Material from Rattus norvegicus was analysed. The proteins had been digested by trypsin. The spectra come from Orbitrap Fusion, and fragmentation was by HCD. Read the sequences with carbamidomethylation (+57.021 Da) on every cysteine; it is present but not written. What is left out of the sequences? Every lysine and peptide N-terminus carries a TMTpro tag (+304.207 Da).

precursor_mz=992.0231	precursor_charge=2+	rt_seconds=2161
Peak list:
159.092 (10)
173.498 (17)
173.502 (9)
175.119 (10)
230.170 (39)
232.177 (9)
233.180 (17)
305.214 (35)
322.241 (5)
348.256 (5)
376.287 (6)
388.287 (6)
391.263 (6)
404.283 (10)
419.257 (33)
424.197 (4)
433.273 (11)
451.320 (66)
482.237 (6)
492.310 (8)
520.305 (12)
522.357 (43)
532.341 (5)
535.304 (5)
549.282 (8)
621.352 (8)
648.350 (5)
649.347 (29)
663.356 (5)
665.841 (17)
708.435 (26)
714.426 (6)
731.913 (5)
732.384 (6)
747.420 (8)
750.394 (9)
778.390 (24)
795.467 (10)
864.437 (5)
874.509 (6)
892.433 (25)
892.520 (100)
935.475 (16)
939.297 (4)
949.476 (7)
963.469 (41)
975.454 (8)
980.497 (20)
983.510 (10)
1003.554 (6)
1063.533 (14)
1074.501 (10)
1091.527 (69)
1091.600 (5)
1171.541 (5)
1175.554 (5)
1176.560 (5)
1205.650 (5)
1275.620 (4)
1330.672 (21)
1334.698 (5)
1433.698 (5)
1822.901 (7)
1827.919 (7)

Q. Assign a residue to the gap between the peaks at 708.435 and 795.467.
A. They sit 87.032 apart, and that matches serine (S) (residue mass 87.032).

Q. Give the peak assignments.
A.
451.320: y1 +K
522.357: y2 +A
708.435: y3 +W
795.467: y4 +S
892.520: y5 +P
1205.650: y8 +NAQ
1334.698: y9 +E
419.257: b1 +N
520.305: b2 +T
649.347: b3 +E
778.390: b4 +E
892.433: b5 +N
963.469: b6 +A
1091.527: b7 +Q
1275.620: b9 +PS
874.509: y5-H2O
1003.554: y6-NH3
1074.501: b7-NH3
391.263: a1
492.310: a2
621.352: a3
750.394: a4
864.437: a5
935.475: a6
1063.533: a7
983.510: precursor-NH3²⁺
159.092: imm. W
305.214: intact tag

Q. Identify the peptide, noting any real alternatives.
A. NTEENAQPSWAK
Confidence: firm
Also possible: none in contention

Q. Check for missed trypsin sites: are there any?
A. It has none.

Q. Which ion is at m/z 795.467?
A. Identity of m/z 795.467: y4 - the last 4 residues (SWAK), charge 1+.